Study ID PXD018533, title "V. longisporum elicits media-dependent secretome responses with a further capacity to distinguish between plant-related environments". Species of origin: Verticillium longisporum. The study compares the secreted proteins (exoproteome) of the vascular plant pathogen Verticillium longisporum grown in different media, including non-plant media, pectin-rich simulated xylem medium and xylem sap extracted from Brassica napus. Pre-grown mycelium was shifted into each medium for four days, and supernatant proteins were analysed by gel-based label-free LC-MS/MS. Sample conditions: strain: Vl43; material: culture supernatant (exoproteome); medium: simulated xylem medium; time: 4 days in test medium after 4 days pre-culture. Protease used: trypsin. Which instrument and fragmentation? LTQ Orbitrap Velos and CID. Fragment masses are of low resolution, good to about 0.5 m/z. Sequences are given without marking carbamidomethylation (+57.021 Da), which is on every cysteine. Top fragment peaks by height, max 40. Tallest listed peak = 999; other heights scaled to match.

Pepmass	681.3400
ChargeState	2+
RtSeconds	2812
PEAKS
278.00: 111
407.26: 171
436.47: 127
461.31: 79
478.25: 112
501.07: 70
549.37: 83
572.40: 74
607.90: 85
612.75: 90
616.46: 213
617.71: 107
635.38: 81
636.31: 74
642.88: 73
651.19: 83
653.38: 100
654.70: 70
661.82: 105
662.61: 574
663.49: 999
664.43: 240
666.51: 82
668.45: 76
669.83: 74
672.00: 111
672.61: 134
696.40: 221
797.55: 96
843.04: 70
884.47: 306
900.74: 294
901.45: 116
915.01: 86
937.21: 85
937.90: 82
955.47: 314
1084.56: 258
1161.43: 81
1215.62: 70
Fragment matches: y5 (549.37); y6 +F (696.40); y7 +T (797.55); y8 +S (884.47); y9 +A (955.47); y10 +E (1084.56); b2 +YN (278.00); b6 (666.51); b11 (1215.62); y3 or b3 (407.26); y4 or b4 (478.25); p-H2O++ (672.61)
Top candidate: YNEASTFAAFIK
Confidence: 99%
Alternative assignments: none found
Theoretical neutral mass: 1360.6663 Da; Mass error: -0.6 ppm; Intensity explained: 31%; Neutral mass: 1360.665 Da; Residues the ladder does not order: Y1-N2, A8-I11